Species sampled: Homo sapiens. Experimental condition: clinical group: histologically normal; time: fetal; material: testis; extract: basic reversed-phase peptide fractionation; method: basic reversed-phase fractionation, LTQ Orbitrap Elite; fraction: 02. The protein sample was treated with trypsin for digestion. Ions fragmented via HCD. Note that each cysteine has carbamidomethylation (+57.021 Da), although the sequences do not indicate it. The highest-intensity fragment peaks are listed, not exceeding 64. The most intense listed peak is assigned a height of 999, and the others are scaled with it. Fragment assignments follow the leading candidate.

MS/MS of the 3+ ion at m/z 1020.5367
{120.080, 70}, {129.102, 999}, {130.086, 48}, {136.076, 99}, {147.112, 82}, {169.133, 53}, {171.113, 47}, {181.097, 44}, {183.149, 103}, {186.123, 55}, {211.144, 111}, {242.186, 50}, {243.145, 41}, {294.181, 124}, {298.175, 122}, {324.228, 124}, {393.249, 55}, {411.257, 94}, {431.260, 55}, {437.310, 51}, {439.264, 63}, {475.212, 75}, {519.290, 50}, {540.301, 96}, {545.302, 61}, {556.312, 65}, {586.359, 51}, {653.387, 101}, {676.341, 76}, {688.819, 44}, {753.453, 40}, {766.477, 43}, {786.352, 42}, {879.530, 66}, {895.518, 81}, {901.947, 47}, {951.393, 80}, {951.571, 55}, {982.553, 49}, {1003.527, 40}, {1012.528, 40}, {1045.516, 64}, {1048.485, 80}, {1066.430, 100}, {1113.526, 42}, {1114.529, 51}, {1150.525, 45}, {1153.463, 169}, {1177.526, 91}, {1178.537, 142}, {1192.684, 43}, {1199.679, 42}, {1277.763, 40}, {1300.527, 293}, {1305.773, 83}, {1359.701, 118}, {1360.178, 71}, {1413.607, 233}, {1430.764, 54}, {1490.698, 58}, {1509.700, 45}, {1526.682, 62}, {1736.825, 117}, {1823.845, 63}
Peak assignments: [(120.080, "Imm-F"), (129.102, "y1-H2O"), (130.086, "y1-NH3"), (147.112, "y1"), (186.123, "a2"), (243.145, "int(GGK)"), (298.175, "int(PVT)"), (324.228, "int(PLI)"), (411.257, "int(PVTL)"), (431.260, "y4"), (437.310, "int(PLII)"), (439.264, "b4"), (540.301, "int(PVTLE)"), (545.302, "y5"), (653.387, "int(PVTLEL)"), (676.341, "y6"), (951.393, "y8"), (1066.430, "y9"), (1153.463, "y10"), (1300.527, "y11"), (1359.701, "y25 2+"), (1413.607, "y12"), (1526.682, "y13"), (1736.825, "y15"), (1823.845, "y16")]
Suggested sequence: [Carbamyl]-GIKPVTLELGGKSPLIIFSDCDMNNAVK
Probability: 0.98
Mods: carbamylation on the N-terminus
Chemical formula: C134H223N35O42S2
Error: +1.7 ppm
Share of listed intensity explained: 58%
Bond coverage: 14 of 27
Protein's organism: Homo sapiens